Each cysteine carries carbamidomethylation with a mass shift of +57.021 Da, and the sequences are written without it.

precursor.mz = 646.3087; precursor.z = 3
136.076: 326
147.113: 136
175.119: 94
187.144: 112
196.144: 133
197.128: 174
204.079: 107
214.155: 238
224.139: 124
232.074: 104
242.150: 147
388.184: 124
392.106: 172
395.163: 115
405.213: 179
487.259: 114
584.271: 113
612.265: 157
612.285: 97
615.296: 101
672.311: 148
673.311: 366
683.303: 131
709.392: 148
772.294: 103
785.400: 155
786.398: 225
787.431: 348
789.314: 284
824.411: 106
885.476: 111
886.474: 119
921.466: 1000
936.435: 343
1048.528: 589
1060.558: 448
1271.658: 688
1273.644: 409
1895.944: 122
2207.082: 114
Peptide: DCDKAAQINPDSAQIYK
Estimated probability: 90%
Alternatives: none
PTMs: only the fixed ones | Chemical formula: C81H129N23O30S | Backbone bonds with an ion: 5 of 16 | Protein: Hsp70-interacting protein N-terminal domain-containing protein (NEMVEDRAFT_v1g79755, A7RFM8) | Neutral mass: 1935.904 Da | Residues the ladder does not order: D1-Q7, I8-N9, S12-Y16
Explained peaks: 136.076 Y immonium | 147.113 y1 | 395.163 b7++ | 405.213 int QIY | 709.392 y6 | 772.294 b7-NH3 | 789.314 b7 | 824.411 y7 | 921.466 y8

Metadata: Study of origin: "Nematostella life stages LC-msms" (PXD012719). Sample organism: Nematostella vectensis. Protein cleavage by trypsin. Instrument | Q Exactive. Where isotope peaks gave a fragment's charge, it was converted to its singly charged m/z.